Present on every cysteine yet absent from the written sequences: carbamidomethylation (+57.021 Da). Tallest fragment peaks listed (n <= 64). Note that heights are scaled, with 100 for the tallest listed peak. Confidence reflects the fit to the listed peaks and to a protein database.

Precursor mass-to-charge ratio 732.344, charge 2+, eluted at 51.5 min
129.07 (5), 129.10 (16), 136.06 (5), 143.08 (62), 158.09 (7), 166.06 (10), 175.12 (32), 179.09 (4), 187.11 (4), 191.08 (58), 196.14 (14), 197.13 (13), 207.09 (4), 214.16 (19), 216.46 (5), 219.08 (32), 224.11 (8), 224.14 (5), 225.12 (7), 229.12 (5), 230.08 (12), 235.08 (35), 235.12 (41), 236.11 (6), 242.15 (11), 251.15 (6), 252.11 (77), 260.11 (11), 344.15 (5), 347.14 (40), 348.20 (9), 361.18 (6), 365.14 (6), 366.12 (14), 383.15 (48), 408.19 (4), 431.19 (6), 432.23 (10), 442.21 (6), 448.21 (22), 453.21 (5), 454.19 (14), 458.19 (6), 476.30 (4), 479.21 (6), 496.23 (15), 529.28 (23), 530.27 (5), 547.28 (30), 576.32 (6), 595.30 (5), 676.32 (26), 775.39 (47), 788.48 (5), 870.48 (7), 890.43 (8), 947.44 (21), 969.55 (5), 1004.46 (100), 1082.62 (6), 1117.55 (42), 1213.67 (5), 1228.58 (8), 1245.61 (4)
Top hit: SMQLGGDVEVSGER (confidence 99%)
Molecular formula: C58H98N18O24S | Matched intensity: 53% | Cleavages seen: 11 of 13 | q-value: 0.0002 | Protein match: GMP synthase [glutamine-hydrolyzing] (guaA, B4EY59) | Location: 93-106 | Organism: Proteus mirabilis | Neutral mass: 1462.673 Da | Residues the ladder does not order: S1-M2, G12-E13
Peak identities:
129.07 5 unknown
129.10 16 unknown
136.06 5 unknown
143.08 62 unknown
158.09 7 y(1)-NH3
166.06 10 unknown
175.12 32 y(1)
179.09 4 unknown
187.11 4 internal VS
191.08 58 a(2)
196.14 14 unknown
197.13 13 unknown
207.09 4 unknown
214.16 19 internal QL-CO
216.46 5 unknown
219.08 32 b(2)
224.11 8 unknown
224.14 5 unknown
225.12 7 unknown
229.12 5 internal VE
230.08 12 internal GGD
235.08 35 unknown
235.12 41 unknown
236.11 6 unknown
242.15 11 internal QL
251.15 6 unknown
252.11 77 unknown
260.11 11 internal MQ
344.15 5 unknown
347.14 40 b(3)
348.20 9 unknown
361.18 6 y(3)
365.14 6 unknown
366.12 14 unknown
383.15 48 unknown
408.19 4 unknown
431.19 6 y(4)-NH3
432.23 10 unknown
442.21 6 b(4)-H2O
448.21 22 y(4)
453.21 5 unknown
454.19 14 unknown
458.19 6 unknown
476.30 4 unknown
479.21 6 unknown
496.23 15 unknown
529.28 23 y(5)-H2O
530.27 5 unknown
547.28 30 y(5)
576.32 6 unknown
595.30 5 unknown
676.32 26 y(6)
775.39 47 y(7)
788.48 5 unknown
870.48 7 unknown
890.43 8 y(8)
947.44 21 y(9)
969.55 5 unknown
1004.46 100 y(10)
1082.62 6 unknown
1117.55 42 y(11)
1213.67 5 unknown
1228.58 8 y(12)-NH3
1245.61 4 y(12)

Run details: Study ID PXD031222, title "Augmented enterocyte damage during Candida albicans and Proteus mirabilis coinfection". The study covers Candida albicans and Proteus mirabilis HI4320. Proteolytic enzyme: trypsin. The mass spectrometer used for acquisition was Q Exactive HF.